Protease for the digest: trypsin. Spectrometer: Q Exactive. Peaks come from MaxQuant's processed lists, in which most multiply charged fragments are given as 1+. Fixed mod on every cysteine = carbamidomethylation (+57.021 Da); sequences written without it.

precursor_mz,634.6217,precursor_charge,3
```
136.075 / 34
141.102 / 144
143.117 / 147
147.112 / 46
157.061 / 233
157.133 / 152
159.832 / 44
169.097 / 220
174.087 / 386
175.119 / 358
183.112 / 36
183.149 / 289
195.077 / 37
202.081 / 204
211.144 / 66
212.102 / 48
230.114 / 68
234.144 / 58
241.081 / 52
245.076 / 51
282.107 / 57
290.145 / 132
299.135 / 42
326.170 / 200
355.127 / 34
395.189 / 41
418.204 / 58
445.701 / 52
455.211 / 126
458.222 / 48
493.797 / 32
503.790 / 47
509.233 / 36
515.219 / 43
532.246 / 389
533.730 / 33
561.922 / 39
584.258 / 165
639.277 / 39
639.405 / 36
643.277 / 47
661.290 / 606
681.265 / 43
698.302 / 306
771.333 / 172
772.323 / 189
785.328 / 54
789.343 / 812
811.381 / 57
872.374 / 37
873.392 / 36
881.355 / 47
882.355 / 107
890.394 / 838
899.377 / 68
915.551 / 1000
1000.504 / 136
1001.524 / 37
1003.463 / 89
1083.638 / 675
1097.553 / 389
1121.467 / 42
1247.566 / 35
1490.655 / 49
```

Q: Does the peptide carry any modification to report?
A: None.

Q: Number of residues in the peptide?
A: A total of 16 residues.

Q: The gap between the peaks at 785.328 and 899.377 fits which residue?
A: The step is 114.049; asparagine (N) has residue mass 114.043 and matches it.

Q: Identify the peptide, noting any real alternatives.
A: NSPLDEENLTQENQDR
Match probability: 0.99

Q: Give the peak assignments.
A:
a2: 174.087
y1: 175.119
PL-CO internal: 183.149
b2: 202.081
PL internal: 211.144
TQ-H2O internal: 212.102
TQ internal: 230.114
DE internal: 245.076
b3-NH3: 282.107
y2: 290.145
b3: 299.135
PLD internal: 326.170
b4-NH3: 395.189
y3: 418.204
y7^2: 445.701
PLDE internal: 455.211
ENLT internal: 458.222
b5-H2O: 509.233
y4-NH3: 515.219
y4: 532.246
PLDEE internal: 584.258
y5-H2O: 643.277
y5: 661.290
PLDEEN internal: 698.302
y6-H2O: 771.333
y6-NH3: 772.323
b7: 785.328
y6: 789.343
b8-H2O: 881.355
y7: 890.394
b8: 899.377